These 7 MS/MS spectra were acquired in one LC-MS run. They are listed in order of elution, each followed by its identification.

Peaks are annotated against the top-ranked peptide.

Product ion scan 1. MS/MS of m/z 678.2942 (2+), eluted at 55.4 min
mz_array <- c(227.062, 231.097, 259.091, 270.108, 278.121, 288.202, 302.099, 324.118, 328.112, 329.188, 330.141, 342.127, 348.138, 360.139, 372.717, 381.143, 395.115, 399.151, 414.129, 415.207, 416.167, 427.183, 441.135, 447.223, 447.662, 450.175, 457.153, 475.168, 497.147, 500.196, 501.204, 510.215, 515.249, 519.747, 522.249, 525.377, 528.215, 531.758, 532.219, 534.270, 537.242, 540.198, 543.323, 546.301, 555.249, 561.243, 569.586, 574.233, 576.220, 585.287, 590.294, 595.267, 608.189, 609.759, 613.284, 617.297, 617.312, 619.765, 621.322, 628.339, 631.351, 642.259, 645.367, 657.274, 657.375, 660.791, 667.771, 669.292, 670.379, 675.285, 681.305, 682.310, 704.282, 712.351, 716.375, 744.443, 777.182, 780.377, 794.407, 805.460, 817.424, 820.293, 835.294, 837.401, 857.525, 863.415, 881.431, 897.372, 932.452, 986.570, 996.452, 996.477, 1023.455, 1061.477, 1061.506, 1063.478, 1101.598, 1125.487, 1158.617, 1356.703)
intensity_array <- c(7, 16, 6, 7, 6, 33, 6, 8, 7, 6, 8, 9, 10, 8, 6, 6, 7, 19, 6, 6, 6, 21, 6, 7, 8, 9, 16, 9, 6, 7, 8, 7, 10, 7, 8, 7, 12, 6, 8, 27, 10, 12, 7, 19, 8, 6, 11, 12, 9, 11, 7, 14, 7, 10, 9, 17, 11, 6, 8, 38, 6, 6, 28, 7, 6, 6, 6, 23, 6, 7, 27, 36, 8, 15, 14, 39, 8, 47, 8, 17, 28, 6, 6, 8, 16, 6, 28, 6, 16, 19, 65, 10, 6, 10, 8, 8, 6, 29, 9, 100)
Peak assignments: y2 (288.202), y4 (534.270), y5 (681.305), y6 (780.377), y7 (881.431), y8 (996.452), y9 (1125.487), b2 (231.097), b3 (360.139), b4 (475.168), b5 (576.220), b6 (675.285), y5-CH4SO (617.312), y6-CH4SO (716.375), y7-CH4SO (817.424), y7-H2O (863.415), y8-CH4SO (932.452), b3-H2O (342.127), b4-H2O (457.153), b6-H2O (657.274), precursor-H2O^2 (669.292)
Ranked matches:
  TEEDTVM[Oxidation]MDLR (0.90)
  TEEDTVMM[Oxidation]DLR (0.05)
Mods: oxidation on M7; Bond coverage: 7 of 10; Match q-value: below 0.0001
Probable second peptide in the scan: TPGDEIVVVQGSR (2+), giving b5 (500.196), y5 (546.301), b6 (613.284), y6 (645.367), b7 (712.351), y8 (857.525), y9 (986.570), y10 (1101.598), y11 (1158.617)

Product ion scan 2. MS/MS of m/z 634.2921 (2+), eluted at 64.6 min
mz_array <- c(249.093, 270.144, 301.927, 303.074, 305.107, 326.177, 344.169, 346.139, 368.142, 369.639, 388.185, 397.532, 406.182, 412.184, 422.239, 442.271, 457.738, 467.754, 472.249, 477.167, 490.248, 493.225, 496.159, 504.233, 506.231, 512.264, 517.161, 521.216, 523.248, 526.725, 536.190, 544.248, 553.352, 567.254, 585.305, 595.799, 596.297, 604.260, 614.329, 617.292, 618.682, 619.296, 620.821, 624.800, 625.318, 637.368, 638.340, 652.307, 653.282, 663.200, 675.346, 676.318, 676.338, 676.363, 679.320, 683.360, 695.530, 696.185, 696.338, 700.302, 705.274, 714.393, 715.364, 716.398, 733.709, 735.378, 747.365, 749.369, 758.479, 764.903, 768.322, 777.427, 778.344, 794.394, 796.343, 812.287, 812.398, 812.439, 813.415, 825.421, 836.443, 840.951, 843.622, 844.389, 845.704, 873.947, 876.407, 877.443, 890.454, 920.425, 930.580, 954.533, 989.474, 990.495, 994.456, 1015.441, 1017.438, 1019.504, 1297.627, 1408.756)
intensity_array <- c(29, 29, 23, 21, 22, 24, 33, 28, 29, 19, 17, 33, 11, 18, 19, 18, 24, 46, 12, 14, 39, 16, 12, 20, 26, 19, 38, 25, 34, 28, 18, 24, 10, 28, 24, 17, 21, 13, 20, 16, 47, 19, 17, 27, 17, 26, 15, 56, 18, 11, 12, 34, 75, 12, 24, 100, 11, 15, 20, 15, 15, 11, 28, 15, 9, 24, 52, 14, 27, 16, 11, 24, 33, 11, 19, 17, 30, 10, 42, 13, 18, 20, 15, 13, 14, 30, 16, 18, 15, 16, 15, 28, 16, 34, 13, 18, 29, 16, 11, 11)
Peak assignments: y4 (490.248), y5 (676.318), y6 (747.365), y7 (876.407), y8 (989.474), b4 (521.216), b6 (778.344), y3-NH3 (326.177), y6-CH4SO (683.360), y9-NH3^2 (544.248)
Ranked matches:
  YDIEAWM[Oxidation]PAR (0.90)
Mods: oxidation on M7; Bond coverage: 5 of 9; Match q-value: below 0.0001

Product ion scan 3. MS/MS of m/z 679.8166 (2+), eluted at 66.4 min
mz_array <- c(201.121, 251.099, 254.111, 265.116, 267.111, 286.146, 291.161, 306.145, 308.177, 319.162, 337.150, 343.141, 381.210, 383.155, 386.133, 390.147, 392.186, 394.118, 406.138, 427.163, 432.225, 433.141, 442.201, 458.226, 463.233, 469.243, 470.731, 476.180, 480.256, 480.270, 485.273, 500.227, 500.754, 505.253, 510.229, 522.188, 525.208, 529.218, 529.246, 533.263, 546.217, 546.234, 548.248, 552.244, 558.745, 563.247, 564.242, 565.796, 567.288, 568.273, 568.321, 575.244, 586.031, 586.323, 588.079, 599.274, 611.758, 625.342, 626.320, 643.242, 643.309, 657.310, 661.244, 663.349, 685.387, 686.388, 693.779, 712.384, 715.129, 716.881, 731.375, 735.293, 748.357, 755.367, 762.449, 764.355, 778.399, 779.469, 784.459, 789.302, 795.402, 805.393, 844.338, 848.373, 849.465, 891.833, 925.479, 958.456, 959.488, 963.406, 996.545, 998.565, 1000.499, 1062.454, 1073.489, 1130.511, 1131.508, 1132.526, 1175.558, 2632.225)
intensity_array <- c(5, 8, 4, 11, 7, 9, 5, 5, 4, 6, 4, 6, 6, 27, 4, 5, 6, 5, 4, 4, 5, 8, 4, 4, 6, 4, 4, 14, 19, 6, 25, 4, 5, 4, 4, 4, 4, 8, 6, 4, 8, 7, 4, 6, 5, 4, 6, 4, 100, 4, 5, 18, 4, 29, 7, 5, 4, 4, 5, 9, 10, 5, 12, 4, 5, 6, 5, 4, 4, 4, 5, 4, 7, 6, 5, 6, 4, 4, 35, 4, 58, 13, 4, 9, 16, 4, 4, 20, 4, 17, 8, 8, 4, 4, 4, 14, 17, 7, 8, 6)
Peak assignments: y4 (480.256), y5 (567.288), y7 (795.402), y8 (958.456), y9 (1073.489), y10 (1130.511), y4-NH3 (463.233), y6-NH3 (663.349), y8-H2O^2 (470.731), b4-H2O (383.155), b5-H2O (546.217), b6-H2O (661.244), a2 (201.121), internal ASF (306.145), y10 13C (1131.508)
Ranked matches:
  EVGDYDISASFR (0.99)
Mods: none; Bond coverage: 6 of 11; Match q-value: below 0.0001

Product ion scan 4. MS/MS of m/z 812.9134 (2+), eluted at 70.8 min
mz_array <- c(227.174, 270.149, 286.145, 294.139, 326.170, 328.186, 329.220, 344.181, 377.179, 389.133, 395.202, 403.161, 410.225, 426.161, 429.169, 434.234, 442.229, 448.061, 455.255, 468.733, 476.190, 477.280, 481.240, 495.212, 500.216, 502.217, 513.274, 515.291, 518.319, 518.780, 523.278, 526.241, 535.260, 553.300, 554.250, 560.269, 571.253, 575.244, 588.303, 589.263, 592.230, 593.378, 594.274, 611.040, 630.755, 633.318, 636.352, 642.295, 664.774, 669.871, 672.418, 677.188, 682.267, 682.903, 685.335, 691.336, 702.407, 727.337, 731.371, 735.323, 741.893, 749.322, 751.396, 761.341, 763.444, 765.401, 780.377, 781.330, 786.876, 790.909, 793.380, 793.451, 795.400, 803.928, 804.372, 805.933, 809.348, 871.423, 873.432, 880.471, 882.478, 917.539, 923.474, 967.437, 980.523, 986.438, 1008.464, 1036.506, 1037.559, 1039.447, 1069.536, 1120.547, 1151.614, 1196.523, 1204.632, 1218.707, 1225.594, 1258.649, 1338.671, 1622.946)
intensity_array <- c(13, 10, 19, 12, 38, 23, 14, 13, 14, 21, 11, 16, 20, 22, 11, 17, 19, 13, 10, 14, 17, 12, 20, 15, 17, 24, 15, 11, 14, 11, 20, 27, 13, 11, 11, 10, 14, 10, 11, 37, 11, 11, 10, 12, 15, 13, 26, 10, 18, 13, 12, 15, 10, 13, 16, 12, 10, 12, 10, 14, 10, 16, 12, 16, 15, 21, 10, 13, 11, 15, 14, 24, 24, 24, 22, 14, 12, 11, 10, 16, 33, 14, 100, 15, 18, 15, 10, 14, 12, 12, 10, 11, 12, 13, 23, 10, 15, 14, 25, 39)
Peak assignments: y5 (523.278), y6 (636.352), y7 (765.401), y9 (923.474), y10^2 (518.780), b3 (344.181), b5 (589.263), b3-H2O (326.170), b5-H2O (571.253), b6-NH3 (685.335)
Ranked matches:
  ELTMNIGTEITSSTK (0.90)
Mods: none; Bond coverage: 6 of 14; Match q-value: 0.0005

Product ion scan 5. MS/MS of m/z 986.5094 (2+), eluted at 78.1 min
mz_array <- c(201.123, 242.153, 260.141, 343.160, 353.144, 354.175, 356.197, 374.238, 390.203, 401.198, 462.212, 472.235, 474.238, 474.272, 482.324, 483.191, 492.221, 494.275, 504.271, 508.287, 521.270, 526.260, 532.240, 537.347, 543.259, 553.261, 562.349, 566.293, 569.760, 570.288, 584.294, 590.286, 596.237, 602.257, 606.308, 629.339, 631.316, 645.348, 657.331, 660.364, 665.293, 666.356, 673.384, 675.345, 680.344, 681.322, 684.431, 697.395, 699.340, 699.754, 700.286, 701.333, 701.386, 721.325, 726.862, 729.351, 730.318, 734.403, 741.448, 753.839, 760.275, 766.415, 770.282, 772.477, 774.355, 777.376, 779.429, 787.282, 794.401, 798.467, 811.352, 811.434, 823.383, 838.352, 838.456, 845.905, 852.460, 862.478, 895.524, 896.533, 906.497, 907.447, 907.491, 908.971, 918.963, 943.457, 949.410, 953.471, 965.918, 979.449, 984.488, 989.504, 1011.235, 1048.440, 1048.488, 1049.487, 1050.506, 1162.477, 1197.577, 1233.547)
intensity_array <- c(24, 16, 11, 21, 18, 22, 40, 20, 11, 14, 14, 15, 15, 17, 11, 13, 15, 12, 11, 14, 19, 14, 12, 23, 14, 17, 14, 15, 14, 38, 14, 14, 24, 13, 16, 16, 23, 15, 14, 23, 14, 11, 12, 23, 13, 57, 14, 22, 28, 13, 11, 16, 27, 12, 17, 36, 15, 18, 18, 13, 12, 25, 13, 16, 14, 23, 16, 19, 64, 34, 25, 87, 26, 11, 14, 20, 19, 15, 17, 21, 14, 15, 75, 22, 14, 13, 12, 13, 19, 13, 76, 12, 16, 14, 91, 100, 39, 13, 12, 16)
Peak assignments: y6 (823.383), y8 (1048.488), b2 (242.153), b3 (356.197), b5 (584.294), b7 (811.434), b5-H2O (566.293), b6-H2O (680.344), b6-NH3 (681.322), b7-NH3 (794.401), b8-H2O (906.497), b8-NH3 (907.491), y8 13C (1049.487)
Ranked matches:
  LQNLDNLLPQQM[Oxidation]SWQK (0.90)
Mods: oxidation on M12; Bond coverage: 6 of 15; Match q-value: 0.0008

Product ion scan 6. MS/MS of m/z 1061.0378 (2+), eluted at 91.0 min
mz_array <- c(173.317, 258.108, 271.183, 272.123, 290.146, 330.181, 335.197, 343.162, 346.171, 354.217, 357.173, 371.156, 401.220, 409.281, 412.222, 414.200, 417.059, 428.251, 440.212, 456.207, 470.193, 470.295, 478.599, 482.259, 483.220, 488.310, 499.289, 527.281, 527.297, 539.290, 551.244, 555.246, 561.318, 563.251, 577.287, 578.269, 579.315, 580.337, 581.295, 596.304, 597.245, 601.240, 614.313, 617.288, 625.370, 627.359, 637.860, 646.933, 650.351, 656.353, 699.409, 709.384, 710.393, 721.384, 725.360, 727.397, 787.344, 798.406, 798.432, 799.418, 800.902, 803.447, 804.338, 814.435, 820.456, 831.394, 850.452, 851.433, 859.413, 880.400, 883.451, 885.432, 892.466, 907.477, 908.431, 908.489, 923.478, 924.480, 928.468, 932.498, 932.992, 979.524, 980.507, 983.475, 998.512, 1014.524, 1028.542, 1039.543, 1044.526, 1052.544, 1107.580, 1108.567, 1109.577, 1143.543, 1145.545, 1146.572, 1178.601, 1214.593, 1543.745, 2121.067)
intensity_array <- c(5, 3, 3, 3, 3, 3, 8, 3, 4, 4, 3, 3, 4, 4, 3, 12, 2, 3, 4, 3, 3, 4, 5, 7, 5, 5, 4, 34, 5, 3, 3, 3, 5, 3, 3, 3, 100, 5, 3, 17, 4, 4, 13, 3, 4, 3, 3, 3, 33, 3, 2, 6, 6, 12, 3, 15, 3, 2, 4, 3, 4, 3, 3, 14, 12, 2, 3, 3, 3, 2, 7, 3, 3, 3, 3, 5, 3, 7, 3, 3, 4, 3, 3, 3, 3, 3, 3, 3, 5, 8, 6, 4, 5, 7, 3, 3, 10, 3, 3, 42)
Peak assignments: y3 (335.197), y4 (482.259), y5 (579.315), y6 (650.351), y7 (721.384), y8 (820.456), y9 (907.477), y11 (1107.580), y12 (1178.601), y19^2 (932.498), b3 (258.108), b4 (357.173), b5 (414.200), b6 (527.281), b7 (614.313), b8 (727.397), b9 (814.435), b11 (1014.524), b12 (1143.543), b13 (1214.593), y12-NH3^2 (581.295), y19-H2O^2 (923.478), b7-H2O (596.304), b8-H2O (709.384), a6 (499.289), precursor-NH3^2 (1052.544), precursor (2121.067), internal DVG (272.123), internal ADVG (343.162), y19^2 13C (932.992)
Ranked matches:
  AADVGISLSEAEASVAAPFTSK (0.99)
Mods: none; Bond coverage: 17 of 21; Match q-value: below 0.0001

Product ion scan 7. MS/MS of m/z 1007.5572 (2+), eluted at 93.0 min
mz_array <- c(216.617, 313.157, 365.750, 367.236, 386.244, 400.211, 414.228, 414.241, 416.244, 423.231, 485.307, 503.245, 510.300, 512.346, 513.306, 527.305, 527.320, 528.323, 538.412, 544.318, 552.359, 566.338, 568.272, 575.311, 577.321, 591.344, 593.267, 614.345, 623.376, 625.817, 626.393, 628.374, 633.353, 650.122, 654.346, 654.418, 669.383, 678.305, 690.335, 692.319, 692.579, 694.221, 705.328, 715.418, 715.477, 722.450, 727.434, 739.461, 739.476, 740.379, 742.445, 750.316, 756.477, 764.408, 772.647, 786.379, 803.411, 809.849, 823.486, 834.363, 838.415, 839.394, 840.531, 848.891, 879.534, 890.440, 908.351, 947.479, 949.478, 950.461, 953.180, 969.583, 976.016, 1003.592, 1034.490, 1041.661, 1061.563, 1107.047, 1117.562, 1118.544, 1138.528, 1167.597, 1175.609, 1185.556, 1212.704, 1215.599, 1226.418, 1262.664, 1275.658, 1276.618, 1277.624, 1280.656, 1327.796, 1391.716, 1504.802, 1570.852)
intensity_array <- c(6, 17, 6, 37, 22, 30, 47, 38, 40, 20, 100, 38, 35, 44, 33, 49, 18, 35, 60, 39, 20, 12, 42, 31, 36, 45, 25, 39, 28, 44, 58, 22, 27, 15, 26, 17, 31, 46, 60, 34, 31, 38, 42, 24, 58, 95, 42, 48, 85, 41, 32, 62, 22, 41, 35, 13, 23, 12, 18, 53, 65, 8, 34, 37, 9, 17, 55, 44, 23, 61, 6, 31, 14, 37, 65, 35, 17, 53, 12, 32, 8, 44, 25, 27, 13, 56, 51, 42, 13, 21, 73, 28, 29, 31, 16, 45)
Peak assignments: y5 (593.267), y6 (690.335), y7 (803.411), y8 (890.440), y9 (947.479), y11 (1117.562), y13 (1275.658), b4 (414.241), b5 (513.306), b6 (626.393), b7 (739.476), b8 (840.531), y7-NH3 (786.379), b7-NH3 (722.450), b8-NH3 (823.486), b9-H2O (879.534), a4 (386.244)
Ranked matches:
  LVSNVLITGGLGSLPGMETR (0.99)
Mods: none; Bond coverage: 11 of 19; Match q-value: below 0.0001

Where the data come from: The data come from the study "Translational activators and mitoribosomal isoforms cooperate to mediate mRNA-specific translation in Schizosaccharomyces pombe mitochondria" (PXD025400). The sample material stems from Schizosaccharomyces pombe 927. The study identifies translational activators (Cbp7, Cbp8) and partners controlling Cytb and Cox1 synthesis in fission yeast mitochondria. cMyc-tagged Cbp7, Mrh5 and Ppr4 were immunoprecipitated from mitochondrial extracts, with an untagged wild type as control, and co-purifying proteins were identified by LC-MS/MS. Anti-cMyc immunoprecipitation from mitochondria (Mg2+), short SDS-PAGE migration, Coomassie staining, in-gel trypsin digestion; nanoElute C18 Aurora column 100 min gradient, timsTOF Pro PASEF DDA, m/z 100-1700. Experimental condition: material: mitochondria; extract: anti-cMyc immunoprecipitate. Proteolytic enzyme: trypsin. The mass spectrometer used for acquisition was timsTOF Pro.